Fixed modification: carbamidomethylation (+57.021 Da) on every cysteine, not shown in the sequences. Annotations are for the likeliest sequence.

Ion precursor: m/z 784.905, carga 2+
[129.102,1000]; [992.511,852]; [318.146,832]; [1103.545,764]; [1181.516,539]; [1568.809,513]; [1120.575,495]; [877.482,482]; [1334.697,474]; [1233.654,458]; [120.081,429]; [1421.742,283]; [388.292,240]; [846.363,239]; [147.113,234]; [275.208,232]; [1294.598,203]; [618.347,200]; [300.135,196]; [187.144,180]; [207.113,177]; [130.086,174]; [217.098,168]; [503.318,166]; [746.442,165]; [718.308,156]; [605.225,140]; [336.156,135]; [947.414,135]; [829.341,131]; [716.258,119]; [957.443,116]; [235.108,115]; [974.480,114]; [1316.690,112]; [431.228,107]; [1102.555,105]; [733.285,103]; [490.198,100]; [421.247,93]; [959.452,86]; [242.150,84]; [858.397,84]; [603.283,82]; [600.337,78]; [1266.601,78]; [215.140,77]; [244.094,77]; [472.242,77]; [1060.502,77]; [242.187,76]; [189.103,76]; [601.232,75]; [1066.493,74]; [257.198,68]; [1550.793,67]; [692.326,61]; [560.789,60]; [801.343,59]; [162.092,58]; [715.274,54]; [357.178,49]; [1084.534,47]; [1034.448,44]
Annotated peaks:
mz,ion
147.113,y1
275.208,y2
388.292,y3
503.318,y4
618.347,y5
746.442,y6
877.482,y7
992.511,y8
1120.575,y9
560.789,y9²⁺
1233.654,y10
1334.697,y11
1421.742,y12
235.108,b2
336.156,b3
692.326,b6
1066.493,b9
1181.516,b10
1294.598,b11
129.102,y1-H2O
130.086,y1-NH3
257.198,y2-H2O
600.337,y5-H2O
1102.555,y9-H2O
1103.545,y9-NH3
1316.690,y11-H2O
217.098,b2-H2O
318.146,b3-H2O
431.228,b4-H2O
207.113,a2
1266.601,a11
1568.809,parent
187.144,internal TL-CO
215.140,internal TL
242.150,internal LQ
242.187,internal IK
244.094,internal QD
357.178,internal LQD
472.242,internal KDDI
490.198,internal DMKD
120.081,F immonium
Top candidate: FSTLQDMKDDIKK
Certainty: high, 99%
Runners-up: none
Modified residues: none; Chemical formula: C68H113N17O23S; Explained intensity: 82%; Backbone bonds with an ion: 12 of 12; Neutral mass: 1567.795 Da; Residues the ladder does not order: none

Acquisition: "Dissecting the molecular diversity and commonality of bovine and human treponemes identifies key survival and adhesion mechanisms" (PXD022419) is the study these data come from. Recorded for this sample: organism: Treponema phagedenis; material: cell pellet. The peptides result from digestion with trypsin. MS used: Q Exactive.